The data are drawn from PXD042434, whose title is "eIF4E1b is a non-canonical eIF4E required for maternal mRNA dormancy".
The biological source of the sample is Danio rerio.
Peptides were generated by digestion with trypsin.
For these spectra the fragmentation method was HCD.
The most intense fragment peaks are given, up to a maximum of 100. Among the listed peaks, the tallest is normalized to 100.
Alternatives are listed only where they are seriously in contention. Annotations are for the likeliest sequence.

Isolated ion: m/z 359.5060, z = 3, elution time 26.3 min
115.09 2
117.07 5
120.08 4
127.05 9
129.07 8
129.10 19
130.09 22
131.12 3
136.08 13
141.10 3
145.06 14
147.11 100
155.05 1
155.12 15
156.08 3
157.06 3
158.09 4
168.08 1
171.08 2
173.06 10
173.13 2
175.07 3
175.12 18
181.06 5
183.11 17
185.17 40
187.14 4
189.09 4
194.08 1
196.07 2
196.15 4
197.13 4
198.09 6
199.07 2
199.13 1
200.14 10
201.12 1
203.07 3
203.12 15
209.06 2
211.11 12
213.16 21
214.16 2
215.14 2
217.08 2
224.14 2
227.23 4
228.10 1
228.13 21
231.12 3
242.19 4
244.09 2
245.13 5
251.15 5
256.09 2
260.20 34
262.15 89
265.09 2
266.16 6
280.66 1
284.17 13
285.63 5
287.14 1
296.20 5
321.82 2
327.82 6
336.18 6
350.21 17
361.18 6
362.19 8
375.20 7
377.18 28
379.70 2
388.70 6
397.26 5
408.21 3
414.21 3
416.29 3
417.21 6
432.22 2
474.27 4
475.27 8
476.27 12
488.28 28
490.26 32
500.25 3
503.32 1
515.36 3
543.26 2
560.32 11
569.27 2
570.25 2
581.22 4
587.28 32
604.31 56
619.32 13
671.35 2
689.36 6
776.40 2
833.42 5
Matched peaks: 147.11 [y1], 284.17 [y2], 397.26 [y3], 199.13 [y3^2+], 560.32 [y4], 280.66 [y4^2+], 689.36 [y5], 776.40 [y6], 388.70 [y6^2+], 833.42 [y7], 417.21 [y7^2+], 173.06 [b2], 244.09 [b3], 129.10 [y1-18], 130.09 [y1-17], 266.16 [y2-18], 671.35 [y5-18], 336.18 [y5-18^2+], 379.70 [y6-18^2+], 408.21 [y7-18^2+], 155.05 [b2-18], 145.06 [a2], 414.21 [int YLH], 543.26 [int EYLH], 136.08 [Y immonium]
Top hit: DGAGSEYLHK - almost certain
Modifications: none | Molecular formula: C46H69N13O17 | Precursor mass error: +2.5 ppm | Matched intensity: 27% | Bonds covered: 8 of 9 | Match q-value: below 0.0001 | Protein match: Carnitine O-palmitoyltransferase 2, mitochondrial (cpt2, Q5U3U3) | Residues: 40-49